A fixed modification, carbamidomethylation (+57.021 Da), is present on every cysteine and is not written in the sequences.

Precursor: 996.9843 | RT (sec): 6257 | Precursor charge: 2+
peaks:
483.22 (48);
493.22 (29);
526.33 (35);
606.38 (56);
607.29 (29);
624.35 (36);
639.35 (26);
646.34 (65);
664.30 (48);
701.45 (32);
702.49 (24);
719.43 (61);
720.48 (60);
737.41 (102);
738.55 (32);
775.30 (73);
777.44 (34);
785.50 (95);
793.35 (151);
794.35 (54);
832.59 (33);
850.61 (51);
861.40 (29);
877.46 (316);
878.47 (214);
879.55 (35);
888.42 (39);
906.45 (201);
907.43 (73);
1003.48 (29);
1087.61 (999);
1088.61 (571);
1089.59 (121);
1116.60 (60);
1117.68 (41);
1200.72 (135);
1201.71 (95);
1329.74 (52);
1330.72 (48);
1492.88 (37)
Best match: EEIEYEIPIPEDLFEK, good
Chemical formula: C92H137N17O32; Intensity explained: 73%; Protein match: Elongation factor G (fusA, Q601W8); Residues the ladder does not order: E1-E4, P10-K16
Peak identities: [(483.22, "b4-H2O"), (646.34, "b5-H2O"), (664.30, "b5"), (775.30, "b6-H2O"), (793.35, "b6"), (794.35, "b6 isotope"), (877.46, "y7"), (888.42, "b7-H2O"), (906.45, "b7"), (907.43, "b7 isotope"), (1003.48, "b8"), (1087.61, "y9"), (1088.61, "y9 isotope"), (1116.60, "b9"), (1117.68, "b9 isotope"), (1200.72, "y10"), (1201.71, "y10 isotope"), (1329.74, "y11"), (1330.72, "y11 isotope"), (1492.88, "y12")]

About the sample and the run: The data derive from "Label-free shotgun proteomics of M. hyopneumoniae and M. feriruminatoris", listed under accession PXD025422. The study covers Mesomycoplasma hyopneumoniae 232 and Mycoplasma feriruminatoris. Sample conditions: strain: 232; material: cells; medium: Hayflick medium without glucose with 0.5% sodium pyruvate; time: 48 h growth. Protease used: trypsin. Mass spectrometer LTQ Orbitrap Velos, fragmentation CID. MS2 resolution: low (0.5 m/z tolerance).